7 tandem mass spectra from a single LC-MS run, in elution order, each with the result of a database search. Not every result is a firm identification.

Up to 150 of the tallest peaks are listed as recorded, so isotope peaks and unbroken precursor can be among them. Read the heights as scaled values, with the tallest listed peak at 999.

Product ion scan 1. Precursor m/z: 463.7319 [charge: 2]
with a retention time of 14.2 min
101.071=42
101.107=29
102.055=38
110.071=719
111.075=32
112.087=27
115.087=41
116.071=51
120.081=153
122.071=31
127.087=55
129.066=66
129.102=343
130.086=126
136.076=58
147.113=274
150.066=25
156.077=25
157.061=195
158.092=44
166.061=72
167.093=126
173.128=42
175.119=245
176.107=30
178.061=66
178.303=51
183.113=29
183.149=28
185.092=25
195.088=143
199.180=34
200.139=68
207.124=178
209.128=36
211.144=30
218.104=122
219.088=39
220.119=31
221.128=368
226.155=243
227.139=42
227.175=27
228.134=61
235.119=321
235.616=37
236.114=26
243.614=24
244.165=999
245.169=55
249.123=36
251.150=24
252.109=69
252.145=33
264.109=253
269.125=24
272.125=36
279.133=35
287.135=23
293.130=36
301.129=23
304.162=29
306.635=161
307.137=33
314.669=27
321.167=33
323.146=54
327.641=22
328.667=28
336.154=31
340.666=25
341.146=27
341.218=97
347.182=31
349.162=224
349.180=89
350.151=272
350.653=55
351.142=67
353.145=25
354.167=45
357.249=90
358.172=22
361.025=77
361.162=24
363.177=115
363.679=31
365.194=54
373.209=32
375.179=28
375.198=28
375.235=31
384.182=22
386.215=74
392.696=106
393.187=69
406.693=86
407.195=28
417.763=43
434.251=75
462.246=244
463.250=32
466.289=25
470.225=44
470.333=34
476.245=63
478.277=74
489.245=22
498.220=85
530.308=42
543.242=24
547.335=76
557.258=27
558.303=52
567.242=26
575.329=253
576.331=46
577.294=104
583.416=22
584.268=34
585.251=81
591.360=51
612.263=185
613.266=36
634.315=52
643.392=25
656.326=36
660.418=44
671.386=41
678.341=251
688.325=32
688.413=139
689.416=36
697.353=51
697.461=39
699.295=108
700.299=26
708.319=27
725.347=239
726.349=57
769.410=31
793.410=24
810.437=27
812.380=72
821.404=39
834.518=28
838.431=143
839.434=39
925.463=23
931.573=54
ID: TFTTTAER
Probability: 0.70
Could also be: another sequence or form - 0.30
Neutral mass: 925.449 Da
Ion assignments: imm(E) 102.06, imm(R-17) 112.09, imm(F) 120.08, y1-17 158.09, y1 175.12, a2 221.13, b2 249.12, y2-17 287.14, y2 304.16, y3-17 358.17, y3 375.20, y4 476.25, y5 577.29, y6 678.34

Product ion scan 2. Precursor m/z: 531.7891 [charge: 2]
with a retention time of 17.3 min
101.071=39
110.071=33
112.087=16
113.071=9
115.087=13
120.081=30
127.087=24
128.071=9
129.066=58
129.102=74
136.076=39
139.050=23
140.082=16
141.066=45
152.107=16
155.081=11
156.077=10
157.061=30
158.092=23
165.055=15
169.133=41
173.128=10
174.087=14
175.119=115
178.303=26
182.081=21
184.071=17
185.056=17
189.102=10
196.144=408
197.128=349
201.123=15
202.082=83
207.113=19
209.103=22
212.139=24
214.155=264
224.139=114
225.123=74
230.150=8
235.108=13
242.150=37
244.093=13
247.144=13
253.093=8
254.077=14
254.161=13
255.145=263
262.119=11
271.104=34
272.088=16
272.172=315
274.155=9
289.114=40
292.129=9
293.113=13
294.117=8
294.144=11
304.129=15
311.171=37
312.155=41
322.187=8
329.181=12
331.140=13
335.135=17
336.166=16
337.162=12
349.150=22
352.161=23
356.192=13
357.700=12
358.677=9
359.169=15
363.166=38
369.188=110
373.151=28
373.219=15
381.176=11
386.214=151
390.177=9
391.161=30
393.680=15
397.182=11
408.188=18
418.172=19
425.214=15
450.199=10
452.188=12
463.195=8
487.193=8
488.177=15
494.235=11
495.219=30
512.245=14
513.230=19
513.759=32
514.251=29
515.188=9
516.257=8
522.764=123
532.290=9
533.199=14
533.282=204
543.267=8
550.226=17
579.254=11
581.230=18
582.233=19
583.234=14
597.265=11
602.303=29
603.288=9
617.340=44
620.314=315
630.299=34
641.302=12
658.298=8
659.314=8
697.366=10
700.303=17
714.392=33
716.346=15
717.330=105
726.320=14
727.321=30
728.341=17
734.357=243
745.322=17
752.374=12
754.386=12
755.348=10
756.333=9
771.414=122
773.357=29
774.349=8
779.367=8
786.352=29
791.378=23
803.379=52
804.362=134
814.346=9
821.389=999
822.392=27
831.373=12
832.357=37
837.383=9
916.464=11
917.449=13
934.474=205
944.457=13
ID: KYGPPFPTR
Probability: 0.75
Could also be: KYGPPFTPR - 0.10
Neutral mass: 1061.564 Da
Ion assignments (best match): imm(R-17) 112.09, imm(F) 120.08, imm(Y) 136.08, y1-17 158.09, y1 175.12, b2-18 274.16, y3-17 356.19, y6^2 357.70, y3 373.22, y7^2 386.21, y5 617.34, y6-17 697.37, y6 714.39, y7-17 754.39, y7 771.41, y8-18 916.46, y8-17 917.45, y8 934.47

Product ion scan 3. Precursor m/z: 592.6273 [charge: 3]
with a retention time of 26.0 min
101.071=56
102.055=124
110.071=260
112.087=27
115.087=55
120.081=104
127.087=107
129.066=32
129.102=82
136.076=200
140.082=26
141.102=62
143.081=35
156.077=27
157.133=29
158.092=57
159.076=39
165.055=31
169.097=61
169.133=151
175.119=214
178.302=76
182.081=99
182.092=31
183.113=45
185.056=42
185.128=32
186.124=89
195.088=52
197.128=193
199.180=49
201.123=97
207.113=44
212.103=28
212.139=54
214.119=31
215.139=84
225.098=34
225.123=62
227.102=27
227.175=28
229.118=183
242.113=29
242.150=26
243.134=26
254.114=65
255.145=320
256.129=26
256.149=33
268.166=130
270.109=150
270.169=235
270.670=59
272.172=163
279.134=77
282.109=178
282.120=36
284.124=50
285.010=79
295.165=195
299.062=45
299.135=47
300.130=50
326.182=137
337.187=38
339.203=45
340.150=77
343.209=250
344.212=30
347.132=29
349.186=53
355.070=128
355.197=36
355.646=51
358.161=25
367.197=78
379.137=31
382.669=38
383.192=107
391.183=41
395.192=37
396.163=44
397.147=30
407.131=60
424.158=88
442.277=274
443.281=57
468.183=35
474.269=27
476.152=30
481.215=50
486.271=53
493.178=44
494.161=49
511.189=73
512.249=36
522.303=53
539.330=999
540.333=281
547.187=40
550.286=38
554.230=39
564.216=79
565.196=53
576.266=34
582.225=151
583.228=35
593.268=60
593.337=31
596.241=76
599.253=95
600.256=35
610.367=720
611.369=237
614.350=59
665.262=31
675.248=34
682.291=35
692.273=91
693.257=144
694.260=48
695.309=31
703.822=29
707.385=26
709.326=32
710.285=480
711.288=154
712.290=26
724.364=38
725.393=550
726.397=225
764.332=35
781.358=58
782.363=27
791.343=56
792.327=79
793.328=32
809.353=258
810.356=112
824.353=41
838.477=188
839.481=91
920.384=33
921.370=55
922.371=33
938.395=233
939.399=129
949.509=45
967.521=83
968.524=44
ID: NN[+0.9840]GHSAQVEIDAPVAPR
Probability: 0.98
Chemical formula: C74H118N24O27
Intensity explained: 73%
Neutral mass: 1774.860 Da
Ion assignments: imm(Q) 101.07, imm(E) 102.06, imm(H) 110.07, imm(R-17) 112.09, internal AP-28 141.10, y1-17 158.09, internal SA 159.08, internal AP 169.10, internal PV-28 169.13, y1 175.12, internal GH 195.09, internal PV 197.13, internal VE-28 201.12, internal EI-28 215.14, internal HS 225.10, internal EI-18 225.12, internal VE 229.12, internal EI 243.13, y2-17 255.15, y2-17+i 256.15, internal APV 268.17, y5^2 270.17, y5^2+i 270.67, y2 272.17, internal GHS 282.12, internal DAP 284.12, y3-17 326.18, internal APVA 339.20, internal EID-18 340.15, y3 343.21, y3+i 344.21, b7-17^2 347.13, b7^2 355.65, internal EID 358.16, internal DAPV 383.19, a4 396.16, internal N[+0.9840]GHS 397.15, b4-17 407.13, b4 424.16, y4 442.28, y4+i 443.28, b5-18 493.18, b5-17 494.16, b5 511.19, y5-17 522.30, y5 539.33, y5+i 540.33, a6 554.23, b6-18 564.22, b6-17 565.20, b6 582.23, b6+i 583.23, y6 610.37, y6+i 611.37, a7 682.29, b7-18 692.27, b7-17 693.26, b7-17+i 694.26, y7-18 707.39, b7 710.29, b7+i 711.29, b7+2i 712.29, y7 725.39, y7+i 726.40, a8 781.36, a8+i 782.36, b8-18 791.34, b8-17 792.33, b8-17+i 793.33, b8 809.35, b8+i 810.36, y8 838.48, y8+i 839.48, b9-18 920.38, b9-17 921.37, b9-17+i 922.37, b9 938.40, b9+i 939.40, y9-18 949.51, y9 967.52, y9+i 968.52

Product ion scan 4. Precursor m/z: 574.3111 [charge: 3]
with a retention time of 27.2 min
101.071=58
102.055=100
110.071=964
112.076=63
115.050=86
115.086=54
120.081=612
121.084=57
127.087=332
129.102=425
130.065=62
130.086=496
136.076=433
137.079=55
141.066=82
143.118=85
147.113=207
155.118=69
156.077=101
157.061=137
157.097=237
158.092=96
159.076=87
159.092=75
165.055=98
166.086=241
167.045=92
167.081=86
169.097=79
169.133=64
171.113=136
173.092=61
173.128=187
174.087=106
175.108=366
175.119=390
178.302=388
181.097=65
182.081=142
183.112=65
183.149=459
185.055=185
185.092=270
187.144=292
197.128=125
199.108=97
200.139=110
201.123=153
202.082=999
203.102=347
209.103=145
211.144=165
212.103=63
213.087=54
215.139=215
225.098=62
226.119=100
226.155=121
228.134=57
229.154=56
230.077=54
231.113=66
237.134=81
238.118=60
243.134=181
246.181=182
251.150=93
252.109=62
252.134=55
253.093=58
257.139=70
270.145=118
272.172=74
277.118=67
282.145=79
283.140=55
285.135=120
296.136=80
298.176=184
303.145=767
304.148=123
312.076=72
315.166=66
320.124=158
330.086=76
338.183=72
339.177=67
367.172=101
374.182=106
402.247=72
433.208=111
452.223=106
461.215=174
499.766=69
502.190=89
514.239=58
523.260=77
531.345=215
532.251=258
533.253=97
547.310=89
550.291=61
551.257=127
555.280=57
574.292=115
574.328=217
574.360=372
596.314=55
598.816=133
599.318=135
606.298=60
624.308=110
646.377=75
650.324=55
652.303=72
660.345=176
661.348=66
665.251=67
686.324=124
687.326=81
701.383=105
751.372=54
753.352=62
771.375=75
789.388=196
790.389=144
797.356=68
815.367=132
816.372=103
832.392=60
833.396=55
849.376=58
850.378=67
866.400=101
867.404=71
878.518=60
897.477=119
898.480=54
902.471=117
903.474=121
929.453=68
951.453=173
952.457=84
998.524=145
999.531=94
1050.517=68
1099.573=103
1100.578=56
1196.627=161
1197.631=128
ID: SNIPLPTTGGHVTAEVK
Probability: 0.99
Chemical formula: C75H125N21O25
Intensity explained: 26%
Neutral mass: 1719.911 Da
Termini: one end was not made by the enzyme
Ion assignments: imm(E) 102.06, imm(H) 110.07, y1-18 129.10, y1-17 130.09, y1 147.11, a2 174.09, b2-17 185.06, b2 202.08, y2-17 229.15, y2 246.18, internal GGH 252.11, b3 315.17, internal HVT 338.18, y10^2 499.77, y5 547.31, y11^2 550.29, internal PTTGGH 551.26, y12^2 598.82, y12^2+i 599.32, y6 646.38, y9 897.48, y9+i 898.48, y10 998.52, y10+i 999.53, y11 1099.57, y11+i 1100.58, y12 1196.63, y12+i 1197.63

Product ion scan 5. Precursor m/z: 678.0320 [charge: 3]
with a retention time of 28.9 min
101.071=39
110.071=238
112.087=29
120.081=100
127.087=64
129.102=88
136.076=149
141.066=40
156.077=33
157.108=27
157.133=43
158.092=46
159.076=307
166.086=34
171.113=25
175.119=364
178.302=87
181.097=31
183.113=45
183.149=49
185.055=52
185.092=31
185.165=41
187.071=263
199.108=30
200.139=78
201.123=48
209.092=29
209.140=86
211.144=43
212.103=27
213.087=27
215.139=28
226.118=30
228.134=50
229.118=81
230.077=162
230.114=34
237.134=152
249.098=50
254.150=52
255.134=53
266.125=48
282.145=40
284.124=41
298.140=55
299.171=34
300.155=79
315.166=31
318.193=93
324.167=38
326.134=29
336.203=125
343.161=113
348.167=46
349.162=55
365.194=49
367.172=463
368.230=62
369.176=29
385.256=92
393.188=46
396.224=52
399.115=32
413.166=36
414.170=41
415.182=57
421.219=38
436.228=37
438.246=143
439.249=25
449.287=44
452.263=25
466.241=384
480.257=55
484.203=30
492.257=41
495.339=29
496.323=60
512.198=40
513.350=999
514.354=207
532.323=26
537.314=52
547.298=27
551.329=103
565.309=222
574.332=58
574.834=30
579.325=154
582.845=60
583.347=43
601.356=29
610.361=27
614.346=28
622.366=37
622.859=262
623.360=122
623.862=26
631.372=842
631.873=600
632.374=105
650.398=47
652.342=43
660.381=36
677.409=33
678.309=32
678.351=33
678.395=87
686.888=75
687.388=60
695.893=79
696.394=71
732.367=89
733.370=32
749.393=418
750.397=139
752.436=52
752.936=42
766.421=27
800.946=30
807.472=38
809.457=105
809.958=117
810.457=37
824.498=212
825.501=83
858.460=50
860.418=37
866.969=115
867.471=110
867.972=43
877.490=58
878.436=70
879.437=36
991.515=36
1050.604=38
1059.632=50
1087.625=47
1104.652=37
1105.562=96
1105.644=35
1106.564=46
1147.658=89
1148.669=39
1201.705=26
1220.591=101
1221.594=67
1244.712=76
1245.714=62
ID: DALDNIEPPSRPVDKPLR
Probability: 0.99
Chemical formula: C88H146N26O29
Intensity explained: 55%
Neutral mass: 2031.074 Da
Termini: one end was not made by the enzyme
Ion assignments: imm(R-17) 112.09, y1-18 157.11, y1-17 158.09, a2 159.08, y1 175.12, internal PL-28 183.15, internal PS 185.09, b2 187.07, internal NI-28 200.14, internal LD-28 201.12, internal PL 211.14, internal NI 228.13, internal LD 229.12, internal DN 230.08, b3-18 282.15, b3 300.16, internal LDN 343.16, y3-17 368.23, y3 385.26, b4 415.18, internal PPSR 438.25, internal PPSR+i 439.25, y4-18 495.34, y4-17 496.32, b5-17 512.20, y4 513.35, y4+i 514.35, internal PSRPV 537.31, y10-17^2 574.33, y10-17^2+i 574.83, y10^2 582.85, y10^2+i 583.35, y5-18 610.36, y11-18^2 622.37, y11-17^2 622.86, y11-17^2+i 623.36, y11-17^2+2i 623.86, y11^2 631.37, y11^2+i 631.87, y11^2+2i 632.37, internal PSRPVD 652.34, y12-18^2 686.89, y12-18^2+i 687.39, y12^2 695.89, y12^2+i 696.39, y13^2 752.44, y13^2+i 752.94, y14-17^2 800.95, y7-17 807.47, y14^2 809.46, y14^2+i 809.96, y14^2+2i 810.46, y7 824.50, y7+i 825.50, y15-17^2 858.46, y15^2 866.97, y15^2+i 867.47, y15^2+2i 867.97, y9-17 1050.60, y10-17 1147.66, y10-17+i 1148.67, y11-17 1244.71, y11-17+i 1245.71

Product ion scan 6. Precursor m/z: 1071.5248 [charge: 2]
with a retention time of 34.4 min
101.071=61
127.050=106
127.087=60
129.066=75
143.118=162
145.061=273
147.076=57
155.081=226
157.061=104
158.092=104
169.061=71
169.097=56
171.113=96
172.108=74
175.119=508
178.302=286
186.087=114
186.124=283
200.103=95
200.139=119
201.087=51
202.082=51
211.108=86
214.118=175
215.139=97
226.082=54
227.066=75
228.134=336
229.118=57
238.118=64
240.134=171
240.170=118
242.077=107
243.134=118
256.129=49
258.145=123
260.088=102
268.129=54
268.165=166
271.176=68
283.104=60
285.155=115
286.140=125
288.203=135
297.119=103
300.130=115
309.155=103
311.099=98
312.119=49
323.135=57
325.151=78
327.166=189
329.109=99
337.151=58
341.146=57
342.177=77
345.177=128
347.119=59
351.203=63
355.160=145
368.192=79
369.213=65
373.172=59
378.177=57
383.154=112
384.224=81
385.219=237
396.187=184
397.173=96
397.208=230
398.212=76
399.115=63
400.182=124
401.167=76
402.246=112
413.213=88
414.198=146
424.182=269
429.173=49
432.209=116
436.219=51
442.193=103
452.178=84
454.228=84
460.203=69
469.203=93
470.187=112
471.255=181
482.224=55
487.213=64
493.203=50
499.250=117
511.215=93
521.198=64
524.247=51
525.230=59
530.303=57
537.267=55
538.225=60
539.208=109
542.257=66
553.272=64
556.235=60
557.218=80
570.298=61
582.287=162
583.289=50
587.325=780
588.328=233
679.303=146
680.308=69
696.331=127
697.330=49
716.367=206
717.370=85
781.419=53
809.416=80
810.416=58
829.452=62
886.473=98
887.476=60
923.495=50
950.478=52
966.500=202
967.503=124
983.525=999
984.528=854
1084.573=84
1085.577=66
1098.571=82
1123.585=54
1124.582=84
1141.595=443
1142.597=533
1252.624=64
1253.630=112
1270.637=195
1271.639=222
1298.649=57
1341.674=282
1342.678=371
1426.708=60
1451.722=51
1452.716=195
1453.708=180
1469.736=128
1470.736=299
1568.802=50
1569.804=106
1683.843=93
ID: SSN[+0.9840]GINVQAEGTPGIEGQNIR
Probability: 0.98
Chemical formula: C87H144N28O35
Intensity explained: 55%
Neutral mass: 2141.035 Da
Ion assignments: imm(Q) 101.07, a2 147.08, b2-18 157.06, y1-17 158.09, y1 175.12, internal GTP-18 238.12, internal SN[+0.9840]G-18 242.08, internal GTP 256.13, internal SN[+0.9840]G 260.09, internal PGI 268.17, y2-17 271.18, internal GIN 285.16, internal N[+0.9840]GI 286.14, y2 288.20, internal GQN 300.13, b4-18 329.11, internal NVQ 342.18, b4 347.12, internal TPGI 369.21, internal SN[+0.9840]GI 373.17, internal GINV 384.22, y3-17 385.22, internal PGIE 397.21, internal PGIE+i 398.21, internal N[+0.9840]GIN 400.18, y3 402.25, internal NVQA 413.21, internal EGQN 429.17, a5 432.21, b5-18 442.19, internal PGIEG 454.23, b5 460.20, y4 530.30, b6-18 556.24, b6-17 557.22, y5-17 570.30, internal PGIEGQ 582.29, internal PGIEGQ+i 583.29, y5 587.33, y5+i 588.33, y6 716.37, y6+i 717.37, y7 829.45, y8 886.47, y8+i 887.48, y9-17 966.50, y9-17+i 967.50, y9 983.53, y9+i 984.53, y10 1084.57, y10+i 1085.58, y11-18 1123.59, y11 1141.60, y11+i 1142.60, y12-18 1252.62, y12 1270.64, y12+i 1271.64, y13 1341.67, y13+i 1342.68, y14-18 1451.72, y14-17 1452.72, y14-17+i 1453.71, y14 1469.74, y15 1568.80

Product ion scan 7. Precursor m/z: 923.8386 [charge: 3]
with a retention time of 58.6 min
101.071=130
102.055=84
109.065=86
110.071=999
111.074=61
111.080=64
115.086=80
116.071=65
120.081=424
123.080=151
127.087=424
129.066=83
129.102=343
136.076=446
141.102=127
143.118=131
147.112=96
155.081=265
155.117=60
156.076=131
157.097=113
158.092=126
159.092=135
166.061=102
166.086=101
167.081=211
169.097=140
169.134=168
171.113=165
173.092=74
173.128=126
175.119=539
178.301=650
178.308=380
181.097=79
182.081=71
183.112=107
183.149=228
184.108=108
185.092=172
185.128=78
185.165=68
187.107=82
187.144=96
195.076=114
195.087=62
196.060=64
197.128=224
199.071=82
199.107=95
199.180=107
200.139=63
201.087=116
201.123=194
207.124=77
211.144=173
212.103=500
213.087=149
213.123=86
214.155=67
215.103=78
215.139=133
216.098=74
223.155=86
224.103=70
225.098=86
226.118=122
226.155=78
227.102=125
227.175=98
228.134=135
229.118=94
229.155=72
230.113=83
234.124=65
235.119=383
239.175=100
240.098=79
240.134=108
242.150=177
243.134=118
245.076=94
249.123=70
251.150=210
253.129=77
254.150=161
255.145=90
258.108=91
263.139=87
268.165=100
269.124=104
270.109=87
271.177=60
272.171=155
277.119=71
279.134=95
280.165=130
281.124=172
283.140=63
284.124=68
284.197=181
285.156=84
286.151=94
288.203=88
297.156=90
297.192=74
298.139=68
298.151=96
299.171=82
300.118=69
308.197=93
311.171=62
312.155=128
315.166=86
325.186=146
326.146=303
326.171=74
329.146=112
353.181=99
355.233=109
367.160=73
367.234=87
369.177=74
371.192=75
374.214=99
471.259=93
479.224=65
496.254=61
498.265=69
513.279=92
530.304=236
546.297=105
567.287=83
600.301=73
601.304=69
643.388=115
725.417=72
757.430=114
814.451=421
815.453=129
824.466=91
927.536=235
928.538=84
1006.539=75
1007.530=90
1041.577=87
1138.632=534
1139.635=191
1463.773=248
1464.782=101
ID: LGLLAEQLGVDPVPGGNPNLGNIGVAQR as its M+1 isotope
Probability: 0.90
Chemical formula: C121H202N36O38
Intensity explained: 20%
Neutral mass: 2768.494 Da (M+1 peak)
Ion assignments: imm(Q) 101.07, imm(E) 102.06, a2 143.12, y1-17 158.09, b2 171.11, y1 175.12, b3 284.20, y2-17 286.15, y3 374.21, y5-17 513.28, y5 530.30, y6 643.39, b7 725.42, y7 757.43, y8 814.45, y8+i 815.45, y9 927.54, y9+i 928.54, y10 1041.58, y11 1138.63, y11+i 1139.64, y15 1463.77, y15+i 1464.78

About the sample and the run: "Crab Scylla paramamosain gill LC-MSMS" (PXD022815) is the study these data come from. Biological source: Scylla paramamosain. Proteins were proteolysed with trypsin. These are HCD spectra acquired on Orbitrap Fusion Lumos.